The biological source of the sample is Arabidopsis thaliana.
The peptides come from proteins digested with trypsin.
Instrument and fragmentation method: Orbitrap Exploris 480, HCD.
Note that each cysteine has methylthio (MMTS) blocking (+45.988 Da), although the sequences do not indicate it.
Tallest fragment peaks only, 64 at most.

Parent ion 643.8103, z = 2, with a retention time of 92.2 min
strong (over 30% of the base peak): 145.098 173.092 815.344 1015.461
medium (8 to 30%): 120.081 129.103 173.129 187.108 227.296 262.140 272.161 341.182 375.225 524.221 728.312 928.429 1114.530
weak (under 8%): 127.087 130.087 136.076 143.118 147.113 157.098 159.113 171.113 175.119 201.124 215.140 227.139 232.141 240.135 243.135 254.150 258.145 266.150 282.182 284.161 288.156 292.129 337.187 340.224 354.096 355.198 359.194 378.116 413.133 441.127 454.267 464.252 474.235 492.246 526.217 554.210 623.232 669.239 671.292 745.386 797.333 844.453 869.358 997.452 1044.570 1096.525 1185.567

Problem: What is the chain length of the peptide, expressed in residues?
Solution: The peptide has 12 residues.

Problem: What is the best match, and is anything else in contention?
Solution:
1. TAVSLSGFCLDK	99%

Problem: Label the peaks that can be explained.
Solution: b2 = 173.092 | y9 = 1015.461 | a2 = 145.098 | y7 = 815.344 | y10 = 1114.530 | y8 = 928.429 | y6 = 728.312 | y4 = 524.221 | y1-H2O = 129.103 | b3 = 272.161 | y2 = 262.140 | internal VS = 187.108 | y3 = 375.225 | b4-H2O = 341.182 | imm(F) = 120.081 | internal SL-CO = 173.129 | y1 = 147.113 | internal SL = 201.124 | internal SGF = 292.129 | y9-H2O = 997.452 | internal VS-CO = 159.113 | internal SGFC = 441.127 | b4 = 359.194 | y5 = 671.292 | internal AV-CO = 143.118 | internal CLD = 378.116 | internal GFC = 354.096 | internal AV = 171.113 | y1-NH3 = 130.087 | internal AVS = 258.145 | b3-H2O = 254.150 | y7-H2O = 797.333 | b8-H2O = 745.386 | internal SLS = 288.156 | y11 = 1185.567 | y10-H2O = 1096.525 | b5-H2O = 454.267 | internal AVS-H2O = 240.135

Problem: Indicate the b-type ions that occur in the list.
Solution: b2, b3 and b4.

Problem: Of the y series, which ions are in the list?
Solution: y1, y2, y3, y4, y5, y6, y7, y8, y9, y10 and y11.